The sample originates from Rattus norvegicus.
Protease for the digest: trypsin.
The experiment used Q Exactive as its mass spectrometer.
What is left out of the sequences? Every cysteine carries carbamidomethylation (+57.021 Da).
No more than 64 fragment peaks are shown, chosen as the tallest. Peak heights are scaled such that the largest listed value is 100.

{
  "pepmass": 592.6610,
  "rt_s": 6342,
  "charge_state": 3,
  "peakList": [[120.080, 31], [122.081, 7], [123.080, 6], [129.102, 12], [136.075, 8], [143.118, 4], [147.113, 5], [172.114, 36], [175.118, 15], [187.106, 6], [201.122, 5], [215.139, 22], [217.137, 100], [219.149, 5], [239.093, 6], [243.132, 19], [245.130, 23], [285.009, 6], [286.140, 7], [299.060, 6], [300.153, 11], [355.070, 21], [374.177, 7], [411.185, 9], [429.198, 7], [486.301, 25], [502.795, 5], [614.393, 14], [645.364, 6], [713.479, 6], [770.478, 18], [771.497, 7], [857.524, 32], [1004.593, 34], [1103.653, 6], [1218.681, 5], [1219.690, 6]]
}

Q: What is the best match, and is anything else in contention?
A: MIELADVFSGVKPLTR (0.99)

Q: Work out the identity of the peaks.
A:
120.080  imm F
175.118  y1
215.139  internal LT
217.137  a2
243.132  internal IE
245.130  b2
286.140  internal ADV
300.153  internal LAD
374.177  b3
429.198  internal ELAD
486.301  y4
502.795  y9^2+
614.393  y5
645.364  y12^2+
713.479  y6
770.478  y7
857.524  y8
1004.593  y9
1103.653  y10
1218.681  y11
1219.690  y11 M+1